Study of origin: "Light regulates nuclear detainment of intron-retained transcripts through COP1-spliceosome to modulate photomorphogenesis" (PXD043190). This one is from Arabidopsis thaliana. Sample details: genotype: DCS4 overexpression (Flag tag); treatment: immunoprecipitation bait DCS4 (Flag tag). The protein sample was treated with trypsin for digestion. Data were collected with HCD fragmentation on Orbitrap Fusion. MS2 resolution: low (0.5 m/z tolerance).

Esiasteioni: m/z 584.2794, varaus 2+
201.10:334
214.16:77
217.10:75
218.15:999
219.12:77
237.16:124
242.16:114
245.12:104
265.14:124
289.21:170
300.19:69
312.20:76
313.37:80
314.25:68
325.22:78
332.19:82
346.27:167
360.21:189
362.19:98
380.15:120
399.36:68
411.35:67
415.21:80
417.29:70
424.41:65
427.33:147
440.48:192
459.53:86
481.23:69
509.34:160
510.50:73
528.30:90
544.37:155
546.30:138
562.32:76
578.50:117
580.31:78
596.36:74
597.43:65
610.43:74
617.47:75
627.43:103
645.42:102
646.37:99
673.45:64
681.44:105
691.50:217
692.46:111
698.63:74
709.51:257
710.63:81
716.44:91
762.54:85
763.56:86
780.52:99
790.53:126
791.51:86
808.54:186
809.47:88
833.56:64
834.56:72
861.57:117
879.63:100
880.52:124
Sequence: YTDESLVAAAQ [0.99]
Modified residues: none
Mass error: -1.1 ppm
Share of listed intensity explained: 36%
Bonds covered: 7 of 10
Measured neutral mass: 1166.544 Da
Specificity: one end was not made by the enzyme
Labelled peaks:
201.10:334 = y2-NH3
214.16:77 = n/a
217.10:75 = n/a
218.15:999 = y2
219.12:77 = n/a
237.16:124 = a2
242.16:114 = n/a
245.12:104 = n/a
265.14:124 = b2
289.21:170 = y3
300.19:69 = n/a
312.20:76 = n/a
313.37:80 = n/a
314.25:68 = n/a
325.22:78 = n/a
332.19:82 = n/a
346.27:167 = n/a
360.21:189 = y4
362.19:98 = b3-H2O
380.15:120 = b3
399.36:68 = n/a
411.35:67 = n/a
415.21:80 = n/a
417.29:70 = n/a
424.41:65 = n/a
427.33:147 = n/a
440.48:192 = n/a
459.53:86 = n/a
481.23:69 = a4
509.34:160 = b4
510.50:73 = b4 M+1
528.30:90 = n/a
544.37:155 = n/a
546.30:138 = n/a
562.32:76 = n/a
578.50:117 = n/a
580.31:78 = n/a
596.36:74 = b5
597.43:65 = n/a
610.43:74 = n/a
617.47:75 = n/a
627.43:103 = n/a
645.42:102 = n/a
646.37:99 = n/a
673.45:64 = n/a
681.44:105 = n/a
691.50:217 = n/a
692.46:111 = n/a
698.63:74 = n/a
709.51:257 = n/a
710.63:81 = n/a
716.44:91 = n/a
762.54:85 = n/a
763.56:86 = n/a
780.52:99 = n/a
790.53:126 = n/a
791.51:86 = n/a
808.54:186 = b7
809.47:88 = b7 M+1
833.56:64 = n/a
834.56:72 = n/a
861.57:117 = n/a
879.63:100 = n/a
880.52:124 = n/a